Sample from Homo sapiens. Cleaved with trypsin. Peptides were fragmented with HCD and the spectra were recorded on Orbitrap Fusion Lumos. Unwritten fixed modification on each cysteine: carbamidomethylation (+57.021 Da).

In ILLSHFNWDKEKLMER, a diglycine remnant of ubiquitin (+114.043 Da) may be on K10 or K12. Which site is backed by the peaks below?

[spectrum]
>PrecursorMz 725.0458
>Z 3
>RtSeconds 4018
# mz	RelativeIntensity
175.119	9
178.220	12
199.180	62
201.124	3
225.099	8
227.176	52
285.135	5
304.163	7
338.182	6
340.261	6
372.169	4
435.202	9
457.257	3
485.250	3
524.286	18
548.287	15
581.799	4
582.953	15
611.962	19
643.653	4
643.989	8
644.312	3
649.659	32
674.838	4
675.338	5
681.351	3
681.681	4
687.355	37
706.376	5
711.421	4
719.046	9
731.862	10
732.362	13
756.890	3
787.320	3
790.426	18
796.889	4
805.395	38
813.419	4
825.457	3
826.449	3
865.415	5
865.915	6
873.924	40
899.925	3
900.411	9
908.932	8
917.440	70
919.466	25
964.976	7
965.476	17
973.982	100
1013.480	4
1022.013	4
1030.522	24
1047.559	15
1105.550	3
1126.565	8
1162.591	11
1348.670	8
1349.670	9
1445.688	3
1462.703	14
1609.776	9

The ion evidence from y5 at 790.426 and y6 at 919.466 matches a modified K12 and not a modification on K10. Assigned site K12: ILLSHFNWDKEK[GG]LMER.

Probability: 99%
Peaks accounted for: [(175.119, "y1"), (199.180, "a2"), (201.124, "int LS"), (225.099, "int SH"), (227.176, "b2"), (285.135, "int HF"), (304.163, "y2"), (338.182, "int LSH"), (340.261, "b3"), (372.169, "int SHF"), (435.202, "y3"), (485.250, "int LSHF"), (524.286, "y7^2+"), (548.287, "y4"), (581.799, "y8^2+"), (611.962, "y13^3+"), (649.659, "y14^3+"), (674.838, "y9^2+"), (675.338, "y9^2+ isotope"), (687.355, "y15^3+"), (711.421, "b6"), (719.046, "precursor-H2O^3+"), (731.862, "y10^2+"), (732.362, "y10^2+ isotope"), (790.426, "y5"), (796.889, "y11-NH3^2+"), (805.395, "y11^2+"), (813.419, "b12^2+"), (825.457, "b7"), (865.415, "y12-NH3^2+"), (865.915, "y12-NH3^2+ isotope"), (873.924, "y12^2+"), (908.932, "y13-NH3^2+"), (917.440, "y13^2+"), (919.466, "y6"), (964.976, "y14-H2O^2+"), (965.476, "y14-NH3^2+"), (973.982, "y14^2+"), (1022.013, "y15-NH3^2+"), (1030.522, "y15^2+"), (1047.559, "y7"), (1126.565, "b9"), (1162.591, "y8"), (1348.670, "y9"), (1349.670, "y9 isotope"), (1445.688, "y10-NH3"), (1462.703, "y10"), (1609.776, "y11")]